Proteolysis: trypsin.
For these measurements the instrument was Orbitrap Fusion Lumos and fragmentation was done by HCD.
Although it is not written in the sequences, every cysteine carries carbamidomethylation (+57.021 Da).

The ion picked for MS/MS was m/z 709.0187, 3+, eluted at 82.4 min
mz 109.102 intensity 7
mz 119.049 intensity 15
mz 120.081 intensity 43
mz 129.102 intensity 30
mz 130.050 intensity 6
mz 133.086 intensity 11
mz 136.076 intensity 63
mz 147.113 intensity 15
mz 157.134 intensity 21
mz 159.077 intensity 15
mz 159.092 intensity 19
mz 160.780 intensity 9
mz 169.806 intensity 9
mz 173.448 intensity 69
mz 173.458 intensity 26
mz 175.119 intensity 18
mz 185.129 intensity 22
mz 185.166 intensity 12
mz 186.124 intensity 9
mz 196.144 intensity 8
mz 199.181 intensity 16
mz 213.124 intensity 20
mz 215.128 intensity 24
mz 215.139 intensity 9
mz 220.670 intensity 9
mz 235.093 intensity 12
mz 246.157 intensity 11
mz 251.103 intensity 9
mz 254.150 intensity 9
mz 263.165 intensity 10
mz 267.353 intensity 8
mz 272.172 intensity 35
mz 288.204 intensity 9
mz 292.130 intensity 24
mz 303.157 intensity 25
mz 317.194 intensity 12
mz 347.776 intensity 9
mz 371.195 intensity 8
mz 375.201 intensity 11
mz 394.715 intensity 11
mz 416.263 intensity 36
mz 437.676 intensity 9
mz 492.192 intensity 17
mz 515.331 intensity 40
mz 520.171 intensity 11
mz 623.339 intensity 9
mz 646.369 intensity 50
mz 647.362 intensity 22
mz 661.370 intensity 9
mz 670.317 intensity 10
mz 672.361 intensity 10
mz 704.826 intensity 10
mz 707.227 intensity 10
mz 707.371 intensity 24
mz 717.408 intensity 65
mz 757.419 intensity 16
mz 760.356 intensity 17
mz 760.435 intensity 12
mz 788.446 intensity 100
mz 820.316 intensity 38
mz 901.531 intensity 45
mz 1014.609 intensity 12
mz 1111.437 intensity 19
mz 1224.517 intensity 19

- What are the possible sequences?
  * SADCSADIYQLIAAMVVAAR - firm

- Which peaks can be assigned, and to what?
  175.119 -> y1+; 246.157 -> y2+; 317.194 -> y3+; 416.263 -> y4+; 515.331 -> y5+; 646.369 -> y6+; 717.408 -> y7+; 788.446 -> y8+; 901.531 -> y9+; 1014.609 -> y10+; 159.077 -> b2+; 707.227 -> b7+; 820.316 -> b8+; 1111.437 -> b10+; 1224.517 -> b11+; 157.134 -> internal IA-CO; 185.129 -> internal IA; 292.130 -> internal YQ; 136.076 -> immonium Y

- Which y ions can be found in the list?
  y1, y2, y3, y4, y5, y6, y7, y8, y9 and y10.